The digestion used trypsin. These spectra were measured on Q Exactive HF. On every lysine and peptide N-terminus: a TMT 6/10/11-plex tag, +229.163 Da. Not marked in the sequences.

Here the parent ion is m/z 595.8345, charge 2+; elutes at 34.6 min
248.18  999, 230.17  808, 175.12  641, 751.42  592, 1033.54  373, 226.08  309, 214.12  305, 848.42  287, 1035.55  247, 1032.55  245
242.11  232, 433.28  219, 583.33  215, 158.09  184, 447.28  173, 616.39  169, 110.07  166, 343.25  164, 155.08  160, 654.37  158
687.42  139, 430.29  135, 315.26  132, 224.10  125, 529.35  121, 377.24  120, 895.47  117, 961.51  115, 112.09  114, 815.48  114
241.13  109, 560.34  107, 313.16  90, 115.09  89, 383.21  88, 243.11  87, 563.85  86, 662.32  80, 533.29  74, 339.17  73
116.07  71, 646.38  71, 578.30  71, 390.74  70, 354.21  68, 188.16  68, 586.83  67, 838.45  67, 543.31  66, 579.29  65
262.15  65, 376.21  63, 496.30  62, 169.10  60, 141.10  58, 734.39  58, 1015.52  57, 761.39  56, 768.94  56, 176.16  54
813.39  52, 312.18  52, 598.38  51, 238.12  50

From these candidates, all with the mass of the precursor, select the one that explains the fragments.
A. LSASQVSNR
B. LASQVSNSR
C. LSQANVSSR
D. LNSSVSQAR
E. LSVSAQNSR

Choice E (LSVSAQNSR). For the b and y ions, the match counts are 6 for A, 5 for B, 6 for C, 3 for D and 11 for E.

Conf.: 99%
Fragment assignments: {"175.12": "y1", "262.15": "y2", "662.32": "y6", "761.39": "y7", "848.42": "y8", "343.25": "b1", "430.29": "b2", "529.35": "b3", "616.39": "b4", "687.42": "b5", "815.48": "b6", "158.09": "y1-NH3", "598.38": "b4-H2O", "315.26": "a1", "586.83": "parent-H2O²⁺", "112.09": "immonium R-NH3", "230.17": "cleaved tag"}